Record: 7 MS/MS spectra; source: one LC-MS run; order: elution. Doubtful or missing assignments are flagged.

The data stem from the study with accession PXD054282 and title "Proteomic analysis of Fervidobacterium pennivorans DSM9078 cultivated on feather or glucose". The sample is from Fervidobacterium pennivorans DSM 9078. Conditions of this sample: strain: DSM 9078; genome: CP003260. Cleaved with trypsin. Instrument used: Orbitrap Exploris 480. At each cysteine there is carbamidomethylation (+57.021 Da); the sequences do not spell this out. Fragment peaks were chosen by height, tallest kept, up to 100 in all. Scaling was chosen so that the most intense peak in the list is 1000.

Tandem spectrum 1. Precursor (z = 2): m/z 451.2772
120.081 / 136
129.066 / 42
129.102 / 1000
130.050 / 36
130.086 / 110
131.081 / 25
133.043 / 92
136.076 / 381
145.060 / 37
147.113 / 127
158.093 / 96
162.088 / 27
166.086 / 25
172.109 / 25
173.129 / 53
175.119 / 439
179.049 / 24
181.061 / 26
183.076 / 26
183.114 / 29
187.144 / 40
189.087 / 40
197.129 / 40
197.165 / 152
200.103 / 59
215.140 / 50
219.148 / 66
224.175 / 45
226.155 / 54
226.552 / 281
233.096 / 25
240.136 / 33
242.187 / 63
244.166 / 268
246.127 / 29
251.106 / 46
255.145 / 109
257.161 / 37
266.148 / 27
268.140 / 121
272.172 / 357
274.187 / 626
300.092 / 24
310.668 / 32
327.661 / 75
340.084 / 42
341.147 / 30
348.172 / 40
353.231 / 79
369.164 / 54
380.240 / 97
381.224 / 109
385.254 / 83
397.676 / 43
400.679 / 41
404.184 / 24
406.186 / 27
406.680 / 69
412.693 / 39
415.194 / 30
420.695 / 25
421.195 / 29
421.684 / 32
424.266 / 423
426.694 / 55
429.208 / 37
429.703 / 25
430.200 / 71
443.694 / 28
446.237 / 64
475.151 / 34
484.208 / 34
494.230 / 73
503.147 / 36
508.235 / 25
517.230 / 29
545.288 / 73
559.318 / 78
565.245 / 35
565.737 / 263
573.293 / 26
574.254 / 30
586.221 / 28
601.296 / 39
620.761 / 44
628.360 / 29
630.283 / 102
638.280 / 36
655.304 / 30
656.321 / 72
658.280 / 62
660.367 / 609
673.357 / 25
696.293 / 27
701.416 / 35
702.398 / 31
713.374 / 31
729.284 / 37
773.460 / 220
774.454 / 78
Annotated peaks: y1 +R 175.119, y2 +V 274.187, y4 +GD 446.237, y5 +I 559.318, y6 +T 660.367, y7 +I 773.460, b2 +KI 242.187, b6 628.360, y1-NH3 158.093, y2-NH3 257.161, y4-NH3 429.208, b2-H2O 224.175
Leading candidate: KITIGDVR
P(correct): 99%
Mods: none
Theoretical neutral mass: 900.5393 Da
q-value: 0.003
Protein match: L-glutamate gamma-semialdehyde dehydrogenase (Ferpe_1995, H9UEV0)
Taxon: Fervidobacterium pennivorans
Measured neutral mass: 900.540 Da

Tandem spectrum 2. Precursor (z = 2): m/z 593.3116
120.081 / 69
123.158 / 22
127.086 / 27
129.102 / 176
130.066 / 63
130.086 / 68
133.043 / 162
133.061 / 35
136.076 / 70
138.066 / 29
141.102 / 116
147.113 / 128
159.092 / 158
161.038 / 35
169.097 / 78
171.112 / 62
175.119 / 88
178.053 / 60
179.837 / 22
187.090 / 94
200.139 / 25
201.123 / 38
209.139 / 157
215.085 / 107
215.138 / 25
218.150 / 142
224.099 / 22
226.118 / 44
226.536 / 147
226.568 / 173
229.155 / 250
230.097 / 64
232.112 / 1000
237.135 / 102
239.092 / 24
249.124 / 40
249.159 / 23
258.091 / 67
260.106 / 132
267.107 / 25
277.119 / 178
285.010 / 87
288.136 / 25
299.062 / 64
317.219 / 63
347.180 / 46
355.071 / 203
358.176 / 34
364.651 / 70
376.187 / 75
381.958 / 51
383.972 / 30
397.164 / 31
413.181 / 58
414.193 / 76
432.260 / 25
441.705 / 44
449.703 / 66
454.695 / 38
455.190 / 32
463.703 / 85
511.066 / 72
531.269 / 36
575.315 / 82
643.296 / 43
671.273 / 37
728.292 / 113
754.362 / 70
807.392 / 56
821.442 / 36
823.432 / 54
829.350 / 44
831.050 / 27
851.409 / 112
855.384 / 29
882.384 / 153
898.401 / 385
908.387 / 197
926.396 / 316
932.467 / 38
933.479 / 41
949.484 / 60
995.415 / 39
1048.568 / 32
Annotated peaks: y1 +K 147.113, y3 +WV 432.260, y7 949.484, b2 +HV 237.135, b6 754.362, y1-H2O 129.102, y1-NH3 130.086, y2-NH3 229.155, y7-NH3 932.467, b3-H2O 347.180, a2 209.139, imm(F) 120.081, imm(W) 159.092
Leading candidate: HVQFNQWVK
P(correct): 70%
Measured neutral mass: 1184.609 Da

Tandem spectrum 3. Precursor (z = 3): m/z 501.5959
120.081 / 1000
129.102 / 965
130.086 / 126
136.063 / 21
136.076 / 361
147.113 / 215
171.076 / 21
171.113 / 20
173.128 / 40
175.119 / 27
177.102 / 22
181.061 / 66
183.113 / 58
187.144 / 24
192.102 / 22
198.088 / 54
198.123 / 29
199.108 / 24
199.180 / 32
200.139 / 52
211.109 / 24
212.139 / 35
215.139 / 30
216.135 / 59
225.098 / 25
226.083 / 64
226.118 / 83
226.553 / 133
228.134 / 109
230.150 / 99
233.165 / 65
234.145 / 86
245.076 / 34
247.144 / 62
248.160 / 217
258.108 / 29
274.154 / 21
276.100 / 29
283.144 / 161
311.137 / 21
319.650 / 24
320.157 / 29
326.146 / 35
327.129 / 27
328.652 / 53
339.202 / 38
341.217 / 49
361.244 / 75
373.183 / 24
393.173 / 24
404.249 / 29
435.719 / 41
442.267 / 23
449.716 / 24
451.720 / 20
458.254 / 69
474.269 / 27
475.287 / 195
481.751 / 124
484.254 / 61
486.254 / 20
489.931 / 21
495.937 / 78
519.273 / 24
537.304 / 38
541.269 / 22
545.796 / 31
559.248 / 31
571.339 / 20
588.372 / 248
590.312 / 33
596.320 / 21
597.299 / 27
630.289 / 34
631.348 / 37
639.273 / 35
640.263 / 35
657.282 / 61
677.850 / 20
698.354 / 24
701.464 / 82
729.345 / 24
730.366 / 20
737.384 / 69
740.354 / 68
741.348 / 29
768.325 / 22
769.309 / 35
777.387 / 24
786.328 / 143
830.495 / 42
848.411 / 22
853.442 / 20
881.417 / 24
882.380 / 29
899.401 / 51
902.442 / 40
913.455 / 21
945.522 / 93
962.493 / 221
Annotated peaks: y1 +K 147.113, y2 +S 234.145, y4 +AV 404.249, y5 +D 519.273, y6 +A 590.312, y7 +F 737.384, y9 +PQ 962.493, y9^2 481.751, y10^2 +K 545.796, y11^2 +T 596.320, y12^2 +Y 677.850, b2 +FY 311.137, y1-H2O 129.102, y1-NH3 130.086, y2-H2O 216.135, y8-NH3 848.411, a2 283.144, int. ADA 258.108, int. PQF 373.183, int. PQFAD 559.248, int. PQFADA 630.289, imm(F) 120.081, imm(Y) 136.076
Leading candidate: FYTKPQFADAVSK as its M+1 isotope
P(correct): 99%
Mods: none
Theoretical neutral mass: 1500.7613 Da
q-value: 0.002
Protein match: Transcriptional regulator containing the HTH domain (Ferpe_1503, H9UDH9)
Taxon: Fervidobacterium pennivorans
Measured neutral mass: 1501.766 Da (M+1 peak)

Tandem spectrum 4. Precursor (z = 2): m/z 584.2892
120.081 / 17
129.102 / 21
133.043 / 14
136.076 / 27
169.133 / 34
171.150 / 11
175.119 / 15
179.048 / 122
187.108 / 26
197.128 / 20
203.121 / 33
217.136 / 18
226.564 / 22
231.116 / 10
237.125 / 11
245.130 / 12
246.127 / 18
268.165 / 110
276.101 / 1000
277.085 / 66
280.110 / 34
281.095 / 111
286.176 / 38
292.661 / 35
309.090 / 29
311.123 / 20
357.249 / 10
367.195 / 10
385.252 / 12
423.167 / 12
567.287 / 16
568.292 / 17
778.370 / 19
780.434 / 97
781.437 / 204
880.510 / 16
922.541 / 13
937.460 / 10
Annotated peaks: y3 +YGK 367.195, y8 937.460, b2 +MV 231.116, y1-H2O 129.102, y2-NH3 187.108, a2 203.121, imm(Y) 136.076
Leading candidate: MVINDEVYGK
P(correct): 35%
Measured neutral mass: 1166.564 Da

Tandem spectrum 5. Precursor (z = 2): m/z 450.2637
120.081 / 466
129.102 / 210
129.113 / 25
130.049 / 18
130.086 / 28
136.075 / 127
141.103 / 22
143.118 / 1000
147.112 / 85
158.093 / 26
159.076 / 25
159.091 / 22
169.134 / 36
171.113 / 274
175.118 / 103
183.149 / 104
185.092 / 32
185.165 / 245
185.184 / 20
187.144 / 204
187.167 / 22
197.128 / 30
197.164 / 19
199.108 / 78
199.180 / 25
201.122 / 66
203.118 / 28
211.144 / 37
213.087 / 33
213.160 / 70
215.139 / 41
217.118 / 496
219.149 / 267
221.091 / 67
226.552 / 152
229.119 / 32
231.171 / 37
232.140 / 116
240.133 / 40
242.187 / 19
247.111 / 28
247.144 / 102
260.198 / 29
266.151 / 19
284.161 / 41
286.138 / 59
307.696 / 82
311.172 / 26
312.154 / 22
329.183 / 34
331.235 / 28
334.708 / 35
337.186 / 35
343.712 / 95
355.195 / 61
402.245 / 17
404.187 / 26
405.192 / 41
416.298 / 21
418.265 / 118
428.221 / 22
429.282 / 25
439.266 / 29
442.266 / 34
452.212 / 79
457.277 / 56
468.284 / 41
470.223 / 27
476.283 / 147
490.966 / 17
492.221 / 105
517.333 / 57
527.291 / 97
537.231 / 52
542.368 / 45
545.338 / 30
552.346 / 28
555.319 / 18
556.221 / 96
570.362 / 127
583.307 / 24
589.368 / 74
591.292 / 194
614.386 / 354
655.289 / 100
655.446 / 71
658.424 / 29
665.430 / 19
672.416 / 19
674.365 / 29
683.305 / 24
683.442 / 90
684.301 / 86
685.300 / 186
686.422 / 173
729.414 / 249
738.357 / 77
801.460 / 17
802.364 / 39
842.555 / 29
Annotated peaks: y1 +K 147.112, y2 +L 260.198, y3 +A 331.235, y4 +S 418.265, y5 +V 517.333, y6 +P 614.386, y6^2 307.696, y7 +D 729.414, b2 +GI 171.113, b3 +D 286.138, y1-H2O 129.102, y1-NH3 130.086, y2-H2O 242.187, y4-NH3^2 201.122, a2 143.118, int. PVS-H2O 266.151, int. PVS 284.161, int. DPV 312.154, int. PVSA 355.195, int. PVSAL 468.284
Leading candidate: GIDPVSALK
P(correct): 99%
Mods: none
Theoretical neutral mass: 898.5124 Da
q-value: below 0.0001
Protein match: 2-oxoacid:ferredoxin oxidoreductase, beta subunit (Ferpe_0350, H9UAE8)
Taxon: Fervidobacterium pennivorans
Measured neutral mass: 898.513 Da

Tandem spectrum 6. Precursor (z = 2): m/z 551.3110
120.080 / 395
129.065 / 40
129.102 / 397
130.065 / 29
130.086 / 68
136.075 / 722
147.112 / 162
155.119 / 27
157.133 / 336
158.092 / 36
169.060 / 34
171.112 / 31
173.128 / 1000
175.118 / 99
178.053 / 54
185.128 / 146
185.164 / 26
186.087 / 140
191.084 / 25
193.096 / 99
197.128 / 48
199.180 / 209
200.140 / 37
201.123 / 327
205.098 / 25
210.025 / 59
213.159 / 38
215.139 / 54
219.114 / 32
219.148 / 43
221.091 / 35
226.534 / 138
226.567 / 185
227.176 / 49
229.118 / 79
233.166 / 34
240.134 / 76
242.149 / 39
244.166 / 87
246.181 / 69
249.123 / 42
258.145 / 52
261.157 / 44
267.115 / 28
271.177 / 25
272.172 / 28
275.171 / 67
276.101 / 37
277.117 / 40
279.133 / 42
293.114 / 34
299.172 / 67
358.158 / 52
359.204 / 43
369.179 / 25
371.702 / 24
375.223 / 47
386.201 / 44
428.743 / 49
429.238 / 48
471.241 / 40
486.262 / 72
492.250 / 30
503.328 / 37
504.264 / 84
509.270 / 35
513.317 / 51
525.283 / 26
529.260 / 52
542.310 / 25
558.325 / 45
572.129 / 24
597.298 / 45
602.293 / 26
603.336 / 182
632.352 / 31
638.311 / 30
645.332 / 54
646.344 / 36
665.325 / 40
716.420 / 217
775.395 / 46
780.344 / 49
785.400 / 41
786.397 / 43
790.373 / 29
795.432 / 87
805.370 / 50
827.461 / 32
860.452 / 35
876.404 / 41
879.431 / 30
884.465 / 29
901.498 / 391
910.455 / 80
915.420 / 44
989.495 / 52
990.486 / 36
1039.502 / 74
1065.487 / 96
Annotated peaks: y1 +K 147.112, y2 +V 246.181, y3 +E 375.223, y4 +E 504.264, y5 +V 603.336, y6 +I 716.420, y8 +GQ 901.498, b2 +SL 201.123, b3 +G 258.145, b4 +Q 386.201, y1-H2O 129.102, y1-NH3 130.086, y8-NH3 884.465, b3-H2O 240.134, b4-NH3 369.179, a2 173.128, prec-H2O^2 542.310, int. LGQ 299.172, int. VEE 358.158, int. IVEE 471.241
Leading candidate: SLGQIVEEVK
P(correct): 99%
Mods: none
Theoretical neutral mass: 1100.6077 Da
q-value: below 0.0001
Protein match: S-layer protein (Ferpe_1923, H9UEM9)
Taxon: Fervidobacterium pennivorans
Measured neutral mass: 1100.607 Da

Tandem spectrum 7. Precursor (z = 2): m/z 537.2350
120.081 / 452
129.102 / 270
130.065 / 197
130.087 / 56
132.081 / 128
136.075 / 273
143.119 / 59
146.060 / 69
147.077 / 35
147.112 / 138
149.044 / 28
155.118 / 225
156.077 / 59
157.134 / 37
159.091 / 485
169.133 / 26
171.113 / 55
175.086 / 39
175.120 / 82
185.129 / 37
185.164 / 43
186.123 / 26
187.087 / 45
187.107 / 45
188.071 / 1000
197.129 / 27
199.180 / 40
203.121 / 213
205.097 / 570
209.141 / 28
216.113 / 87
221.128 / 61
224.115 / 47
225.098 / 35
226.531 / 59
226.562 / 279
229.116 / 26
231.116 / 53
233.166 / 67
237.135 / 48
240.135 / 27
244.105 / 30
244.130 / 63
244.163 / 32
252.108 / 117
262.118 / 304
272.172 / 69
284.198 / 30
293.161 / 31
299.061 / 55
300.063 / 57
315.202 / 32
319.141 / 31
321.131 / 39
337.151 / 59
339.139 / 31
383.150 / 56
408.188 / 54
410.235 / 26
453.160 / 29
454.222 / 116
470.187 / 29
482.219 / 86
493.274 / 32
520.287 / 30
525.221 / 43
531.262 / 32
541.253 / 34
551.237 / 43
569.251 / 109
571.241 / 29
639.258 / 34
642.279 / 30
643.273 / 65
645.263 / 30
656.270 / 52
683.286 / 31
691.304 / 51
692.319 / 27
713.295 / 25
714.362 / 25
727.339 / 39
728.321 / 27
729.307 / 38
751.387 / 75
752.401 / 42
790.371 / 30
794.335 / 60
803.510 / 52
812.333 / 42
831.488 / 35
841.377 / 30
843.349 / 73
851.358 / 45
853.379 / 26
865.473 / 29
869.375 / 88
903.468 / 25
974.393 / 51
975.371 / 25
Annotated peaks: y1 +W 205.097, y2 +G 262.118, y3 +G 319.141, y6 +HSW 729.307, y7 +N 843.349, y8 +M 974.393, b2 +VM 231.116, b4 +NH 482.219, b5 +S 569.251, b8 +WGG 869.375, y1-H2O 187.087, b5-H2O 551.237, b7-H2O 794.335, b8-H2O 851.358, a2 203.121, a4 454.222, a5 541.253, a8 841.377, int. NHS-H2O 321.131, int. NHS 339.139, int. MNH 383.150, int. NHSW 525.221, imm(W) 159.091
Leading candidate: VMNHSWGGW
P(correct): 99%
Mods: none
Theoretical neutral mass: 1072.4549 Da
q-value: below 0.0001
Measured neutral mass: 1072.455 Da